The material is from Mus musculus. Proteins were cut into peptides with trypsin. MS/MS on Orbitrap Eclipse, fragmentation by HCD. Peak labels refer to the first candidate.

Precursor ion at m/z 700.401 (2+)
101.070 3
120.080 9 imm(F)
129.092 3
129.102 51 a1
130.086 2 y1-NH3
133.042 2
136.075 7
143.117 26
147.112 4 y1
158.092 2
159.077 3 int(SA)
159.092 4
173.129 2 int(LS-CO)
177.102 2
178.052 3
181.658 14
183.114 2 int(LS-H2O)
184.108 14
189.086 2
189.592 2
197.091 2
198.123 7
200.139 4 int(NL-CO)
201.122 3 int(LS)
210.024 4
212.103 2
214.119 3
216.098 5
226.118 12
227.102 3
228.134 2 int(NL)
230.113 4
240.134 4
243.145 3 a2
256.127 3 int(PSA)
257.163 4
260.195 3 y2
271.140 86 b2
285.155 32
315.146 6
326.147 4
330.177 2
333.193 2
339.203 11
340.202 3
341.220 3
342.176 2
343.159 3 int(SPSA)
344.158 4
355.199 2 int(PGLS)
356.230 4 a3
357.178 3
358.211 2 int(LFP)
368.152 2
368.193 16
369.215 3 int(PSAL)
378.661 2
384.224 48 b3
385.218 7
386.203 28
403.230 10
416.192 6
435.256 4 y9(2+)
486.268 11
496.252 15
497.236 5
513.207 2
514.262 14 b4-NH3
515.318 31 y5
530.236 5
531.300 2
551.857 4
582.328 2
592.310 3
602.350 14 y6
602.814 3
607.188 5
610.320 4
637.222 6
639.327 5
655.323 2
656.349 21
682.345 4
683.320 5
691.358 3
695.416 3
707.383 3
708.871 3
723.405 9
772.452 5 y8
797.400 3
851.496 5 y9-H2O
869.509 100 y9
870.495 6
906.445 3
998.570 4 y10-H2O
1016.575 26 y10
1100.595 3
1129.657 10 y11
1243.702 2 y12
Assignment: [+57.0215]-VNLFPGLSPSALK
Estimated confidence: 0.90
Other possibilities: none close
PTMs: carbamidomethylation on the N-terminus | Molecular formula: C65H106N16O18 | Calculated mass: 1398.7871 Da | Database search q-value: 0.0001 | Neutral mass: 1398.787 Da | Stretches of unproven order: G6-L7, P9-A11